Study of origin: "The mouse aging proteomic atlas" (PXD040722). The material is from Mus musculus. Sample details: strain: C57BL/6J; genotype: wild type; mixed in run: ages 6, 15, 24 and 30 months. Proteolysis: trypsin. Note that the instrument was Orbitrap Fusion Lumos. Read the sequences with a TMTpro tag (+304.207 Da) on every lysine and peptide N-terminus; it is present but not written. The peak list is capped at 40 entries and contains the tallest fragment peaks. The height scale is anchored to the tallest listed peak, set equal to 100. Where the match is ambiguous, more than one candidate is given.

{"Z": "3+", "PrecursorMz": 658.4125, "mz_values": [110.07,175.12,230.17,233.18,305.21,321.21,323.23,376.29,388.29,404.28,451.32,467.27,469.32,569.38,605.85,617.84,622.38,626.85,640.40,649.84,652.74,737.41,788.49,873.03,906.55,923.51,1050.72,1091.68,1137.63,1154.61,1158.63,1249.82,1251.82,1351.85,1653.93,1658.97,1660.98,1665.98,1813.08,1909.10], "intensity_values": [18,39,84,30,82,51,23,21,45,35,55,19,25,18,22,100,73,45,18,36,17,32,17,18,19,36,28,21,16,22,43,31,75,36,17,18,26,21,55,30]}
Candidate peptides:
1. VKTISVDGNK (confident, 99%)
PTMs: only the fixed ones
Elemental formula: C69[13C]21H156N16[15N]6O25
Calculated monoisotopic mass: 1972.2139 Da
Explained intensity: 31%
Backbone bonds with an ion: 7 of 9
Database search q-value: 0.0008
Species: Mus musculus
Fragment assignments:
  305.21 intact tag
  622.38 y3
  451.32 y1
  1351.85 b7
  923.51 y6
  404.28 b1
  737.41 y4
  1050.72 b4
  469.32 b3^2+
  376.29 a1
  569.38 b5^2+